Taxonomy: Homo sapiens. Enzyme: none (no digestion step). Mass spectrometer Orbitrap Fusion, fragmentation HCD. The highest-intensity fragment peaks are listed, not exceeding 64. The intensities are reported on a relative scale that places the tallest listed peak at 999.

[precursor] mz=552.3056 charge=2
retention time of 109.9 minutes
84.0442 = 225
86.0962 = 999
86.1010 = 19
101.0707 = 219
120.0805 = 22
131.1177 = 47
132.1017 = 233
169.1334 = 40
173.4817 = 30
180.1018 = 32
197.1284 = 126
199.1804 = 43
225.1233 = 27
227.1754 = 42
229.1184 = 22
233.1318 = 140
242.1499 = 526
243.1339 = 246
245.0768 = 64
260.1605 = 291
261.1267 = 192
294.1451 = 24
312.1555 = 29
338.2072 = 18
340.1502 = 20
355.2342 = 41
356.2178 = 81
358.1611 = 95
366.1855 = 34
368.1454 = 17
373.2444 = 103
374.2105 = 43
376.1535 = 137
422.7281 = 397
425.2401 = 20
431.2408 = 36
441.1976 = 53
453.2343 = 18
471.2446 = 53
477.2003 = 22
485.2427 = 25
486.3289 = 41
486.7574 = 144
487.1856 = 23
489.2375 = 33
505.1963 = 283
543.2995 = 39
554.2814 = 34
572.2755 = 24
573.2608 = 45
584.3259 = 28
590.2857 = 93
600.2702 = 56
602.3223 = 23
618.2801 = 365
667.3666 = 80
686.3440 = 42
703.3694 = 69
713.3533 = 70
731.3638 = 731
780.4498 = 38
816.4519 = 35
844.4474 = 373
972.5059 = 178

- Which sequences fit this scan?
  M[Oxidation]LDEILLQL, very strong

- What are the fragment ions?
  132.1017 → y1
260.1605 → y2
373.2444 → y3
486.3289 → y4
261.1267 → b2
376.1535 → b3
505.1963 → b4
618.2801 → b5
731.3638 → b6
844.4474 → b7
972.5059 → b8
242.1499 → y2-H2O
243.1339 → y2-NH3
355.2342 → y3-H2O
356.2178 → y3-NH3
197.1284 → b2-CH4SO
312.1555 → b3-CH4SO
441.1976 → b4-CH4SO
487.1856 → b4-H2O
554.2814 → b5-CH4SO
600.2702 → b5-H2O
667.3666 → b6-CH4SO
713.3533 → b6-H2O
780.4498 → b7-CH4SO
233.1318 → a2
477.2003 → a4
590.2857 → a5
703.3694 → a6
816.4519 → a7
543.2995 → p-H2O(2+)
199.1804 → int. IL-CO
227.1754 → int. IL
229.1184 → int. LD
245.0768 → int. DE
340.1502 → int. LDE-H2O
358.1611 → int. LDE
471.2446 → int. LDEI
84.0442 → Imm-E-H2O
86.0962 → Imm-L/I
101.0707 → Imm-Q